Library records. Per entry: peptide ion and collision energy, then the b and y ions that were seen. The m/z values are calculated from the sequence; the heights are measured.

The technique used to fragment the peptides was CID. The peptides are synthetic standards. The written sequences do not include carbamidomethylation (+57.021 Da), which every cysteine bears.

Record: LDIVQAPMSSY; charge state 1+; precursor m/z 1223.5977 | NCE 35
569.329 (rel. 2) = b_5
584.238 (rel. 100) = y_5
640.366 (rel. 37) = b_6
655.276 (rel. 41) = y_6
737.419 (rel. 3) = b_7
783.334 (rel. 20) = y_7
868.460 (rel. 13) = b_8
882.403 (rel. 6) = y_8
955.492 (rel. 21) = b_9
995.487 (rel. 2) = y_9
1042.524 (rel. 31) = b_10

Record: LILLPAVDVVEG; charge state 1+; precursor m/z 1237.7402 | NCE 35
453.344 (rel. 3) = b_4
550.396 (rel. 2) = b_5
621.433 (rel. 6) = b_6
720.502 (rel. 22) = b_7
785.404 (rel. 70) = y_8
835.529 (rel. 13) = b_8
898.488 (rel. 27) = y_9
934.597 (rel. 71) = b_9
1011.572 (rel. 9) = y_10
1033.666 (rel. 87) = b_10
1124.656 (rel. 2) = y_11
1162.708 (rel. 100) = b_11

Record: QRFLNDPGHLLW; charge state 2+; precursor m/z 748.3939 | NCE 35
285.167 (rel. 1) = b_2
318.181 (rel. 3) = y_2
431.265 (rel. 1) = y_3
533.265 (rel. 19) = b_9(2+)
545.319 (rel. 2) = b_4
568.324 (rel. 2) = y_4
589.807 (rel. 55) = b_10(2+)
625.346 (rel. 1) = y_5
646.349 (rel. 80) = b_11(2+)
659.362 (rel. 4) = b_5
722.398 (rel. 91) = y_6
774.389 (rel. 100) = b_6
837.425 (rel. 2) = y_7
928.464 (rel. 2) = b_8
1065.522 (rel. 5) = b_9
1178.607 (rel. 4) = b_10
1211.621 (rel. 2) = y_10

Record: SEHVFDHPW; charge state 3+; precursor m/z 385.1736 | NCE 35
205.097 (rel. 28) = y_1
217.082 (rel. 100) = b_2
277.622 (rel. 7) = y_4(2+)
300.642 (rel. 7) = b_5(2+)
302.150 (rel. 88) = y_2
351.156 (rel. 7) = y_5(2+)
354.141 (rel. 15) = b_3
358.156 (rel. 5) = b_6(2+)
400.690 (rel. 10) = y_6(2+)
426.685 (rel. 92) = b_7(2+)
439.209 (rel. 7) = y_3
453.209 (rel. 3) = b_4
469.219 (rel. 22) = y_7(2+)
475.212 (rel. 43) = b_8(2+)
533.741 (rel. 25) = y_8(2+)
554.236 (rel. 30) = y_4
600.278 (rel. 2) = b_5
701.304 (rel. 8) = y_5
715.305 (rel. 5) = b_6

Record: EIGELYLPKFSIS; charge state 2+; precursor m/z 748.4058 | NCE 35
243.134 (rel. 2) = b_2
300.155 (rel. 7) = b_3
339.695 (rel. 1) = y_6(2+)
429.198 (rel. 5) = b_4
453.234 (rel. 1) = y_4
542.282 (rel. 8) = b_5
581.329 (rel. 3) = y_5
595.826 (rel. 1) = b_10(2+)
627.342 (rel. 1) = y_11(2+)
639.342 (rel. 7) = b_11(2+)
678.382 (rel. 100) = y_6
683.884 (rel. 3) = y_12(2+)
695.884 (rel. 35) = b_12(2+)
705.345 (rel. 26) = b_6
791.466 (rel. 37) = y_7
818.429 (rel. 44) = b_7
915.482 (rel. 1) = b_8
954.529 (rel. 43) = y_8
1043.577 (rel. 2) = b_9
1067.614 (rel. 14) = y_9
1190.646 (rel. 3) = b_10
1196.656 (rel. 1) = y_10
1253.678 (rel. 6) = y_11
1277.678 (rel. 10) = b_11

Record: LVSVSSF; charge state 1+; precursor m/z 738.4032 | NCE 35
213.160 (rel. 7) = b_2
253.118 (rel. 7) = y_2
300.192 (rel. 12) = b_3
340.150 (rel. 19) = y_3
399.260 (rel. 33) = b_4
439.219 (rel. 14) = y_4
486.292 (rel. 37) = b_5
526.251 (rel. 67) = y_5
573.324 (rel. 100) = b_6
625.319 (rel. 8) = y_6

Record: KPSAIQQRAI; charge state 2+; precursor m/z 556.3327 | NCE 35
226.155 (rel. 14) = b_2
313.187 (rel. 4) = b_3
359.240 (rel. 1) = y_3
364.724 (rel. 2) = y_6(2+)
384.224 (rel. 4) = b_4
400.243 (rel. 2) = y_7(2+)
443.759 (rel. 2) = y_8(2+)
455.267 (rel. 2) = b_8(2+)
487.299 (rel. 1) = y_4
490.785 (rel. 100) = b_9(2+)
492.285 (rel. 72) = y_9(2+)
497.308 (rel. 2) = b_5
728.441 (rel. 7) = y_6
799.478 (rel. 14) = y_7
886.510 (rel. 25) = y_8
983.563 (rel. 34) = y_9